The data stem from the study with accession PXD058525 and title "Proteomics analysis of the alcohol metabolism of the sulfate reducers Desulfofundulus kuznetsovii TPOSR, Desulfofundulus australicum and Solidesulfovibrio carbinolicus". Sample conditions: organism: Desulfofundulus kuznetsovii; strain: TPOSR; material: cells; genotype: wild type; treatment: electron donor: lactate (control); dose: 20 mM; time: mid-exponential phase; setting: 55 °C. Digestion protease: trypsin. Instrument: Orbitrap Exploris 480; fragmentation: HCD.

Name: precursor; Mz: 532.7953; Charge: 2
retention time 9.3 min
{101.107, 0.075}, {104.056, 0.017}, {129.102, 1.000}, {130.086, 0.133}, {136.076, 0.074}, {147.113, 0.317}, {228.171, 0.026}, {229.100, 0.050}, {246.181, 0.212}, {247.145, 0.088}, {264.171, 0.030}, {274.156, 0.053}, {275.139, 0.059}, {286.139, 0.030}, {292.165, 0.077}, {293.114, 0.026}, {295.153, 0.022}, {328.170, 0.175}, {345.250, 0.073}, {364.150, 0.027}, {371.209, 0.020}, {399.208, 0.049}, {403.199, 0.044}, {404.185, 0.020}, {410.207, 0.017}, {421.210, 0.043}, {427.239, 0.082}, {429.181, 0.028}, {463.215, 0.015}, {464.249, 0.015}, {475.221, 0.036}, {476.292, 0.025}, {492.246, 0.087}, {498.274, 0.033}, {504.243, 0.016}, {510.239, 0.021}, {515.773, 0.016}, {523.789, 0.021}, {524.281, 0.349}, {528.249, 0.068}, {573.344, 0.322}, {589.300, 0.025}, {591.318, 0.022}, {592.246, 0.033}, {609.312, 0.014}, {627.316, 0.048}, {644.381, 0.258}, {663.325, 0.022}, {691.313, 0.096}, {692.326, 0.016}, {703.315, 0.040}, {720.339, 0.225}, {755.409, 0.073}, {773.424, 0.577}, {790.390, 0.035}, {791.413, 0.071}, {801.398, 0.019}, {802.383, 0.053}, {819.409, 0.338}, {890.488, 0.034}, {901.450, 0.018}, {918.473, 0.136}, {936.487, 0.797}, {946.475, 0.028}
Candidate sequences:
1) KYEAPMVVK, probability 0.99
Mods: none
Monoisotopic mass: 1063.5736 Da
Precursor error: +2.3 ppm
Matched intensity: 90%
Bond coverage: 8 of 8
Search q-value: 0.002
Source protein: CO-methylating acetyl-CoA synthase corrinoid iron-sulfur protein large subunit (SAMN02745219_00979, A0A1M6DNA6)
Position in protein: 199-207
Matched peaks:
{101.107, 0.075} (a1), {104.056, 0.017} (n/a), {129.102, 1.000} (y1-H2O), {130.086, 0.133} (y1-NH3), {136.076, 0.074} (Imm-Y), {147.113, 0.317} (y1), {228.171, 0.026} (y2-H2O), {229.100, 0.050} (int PM), {246.181, 0.212} (y2), {247.145, 0.088} (n/a), {264.171, 0.030} (a2), {274.156, 0.053} (b2-H2O), {275.139, 0.059} (b2-NH3), {286.139, 0.030} (n/a), {292.165, 0.077} (b2), {293.114, 0.026} (int YE), {295.153, 0.022} (b5²⁺), {328.170, 0.175} (int PMV), {345.250, 0.073} (y3), {364.150, 0.027} (int YEA), {371.209, 0.020} (n/a), {399.208, 0.049} (int APMV), {403.199, 0.044} (b3-H2O), {404.185, 0.020} (b3-NH3), {410.207, 0.017} (b7²⁺), {421.210, 0.043} (b3), {427.239, 0.082} (int PMVV), {429.181, 0.028} (int EAPM), {463.215, 0.015} (n/a), {464.249, 0.015} (a4), {475.221, 0.036} (b4-NH3), {476.292, 0.025} (y4), {492.246, 0.087} (b4), {498.274, 0.033} (n/a), {504.243, 0.016} (n/a), {510.239, 0.021} (n/a), {515.773, 0.016} (n/a), {523.789, 0.021} (p-H2O²⁺), {524.281, 0.349} (p-NH3²⁺), {528.249, 0.068} (n/a), {573.344, 0.322} (y5), {589.300, 0.025} (b5), {591.318, 0.022} (n/a), {592.246, 0.033} (n/a), {609.312, 0.014} (n/a), {627.316, 0.048} (n/a), {644.381, 0.258} (y6), {663.325, 0.022} (n/a), {691.313, 0.096} (n/a), {692.326, 0.016} (n/a), {703.315, 0.040} (b6-NH3), {720.339, 0.225} (b6), {755.409, 0.073} (y7-H2O), {773.424, 0.577} (y7), {790.390, 0.035} (n/a), {791.413, 0.071} (a7), {801.398, 0.019} (b7-H2O), {802.383, 0.053} (b7-NH3), {819.409, 0.338} (b7), {890.488, 0.034} (n/a), {901.450, 0.018} (b8-NH3), {918.473, 0.136} (b8), {936.487, 0.797} (y8), {946.475, 0.028} (n/a)